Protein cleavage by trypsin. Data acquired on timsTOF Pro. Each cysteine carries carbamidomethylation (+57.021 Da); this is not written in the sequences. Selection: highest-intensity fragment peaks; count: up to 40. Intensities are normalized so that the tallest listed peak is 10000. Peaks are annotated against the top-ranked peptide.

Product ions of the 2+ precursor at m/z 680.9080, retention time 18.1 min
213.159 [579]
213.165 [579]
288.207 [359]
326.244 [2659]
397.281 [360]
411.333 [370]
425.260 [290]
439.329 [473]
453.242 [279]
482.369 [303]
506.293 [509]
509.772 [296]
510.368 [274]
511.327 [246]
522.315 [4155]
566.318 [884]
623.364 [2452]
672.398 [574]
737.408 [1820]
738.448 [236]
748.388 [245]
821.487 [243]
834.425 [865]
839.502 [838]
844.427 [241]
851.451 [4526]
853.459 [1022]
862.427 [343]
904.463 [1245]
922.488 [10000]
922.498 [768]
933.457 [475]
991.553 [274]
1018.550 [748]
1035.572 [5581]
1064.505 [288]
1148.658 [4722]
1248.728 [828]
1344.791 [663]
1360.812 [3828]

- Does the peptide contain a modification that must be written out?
  No modification to report.

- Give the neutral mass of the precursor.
  Multiplying (m/z − 1.00728) by 2 gives a neutral mass of 1359.801 Da.

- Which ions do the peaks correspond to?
    922.488 y8+
  1035.572 y9+
  1148.658 y10+
  851.451 y7+
  522.315 y4+
  1360.812 p+
  326.244 b3+
  623.364 y5+
  737.408 y6+
  566.318 y10-NH3++
  834.425 y7-NH3+
  839.502 b8+
  1018.550 y9-NH3+
  213.159 b2+
  672.398 p-NH3++
  439.329 b4+
  411.333 a4+
  397.281 int(VIIA)
  288.207 y2+
  482.369 a5+
  509.772 y9-NH3++
  425.260 y3+
  510.368 b5+
  821.487 b8-H2O+
  738.448 b7+

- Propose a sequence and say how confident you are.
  {"LVIIANNTPHLR": "firm, 99%"}

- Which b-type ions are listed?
  b2, b3, b4, b5, b7 and b8.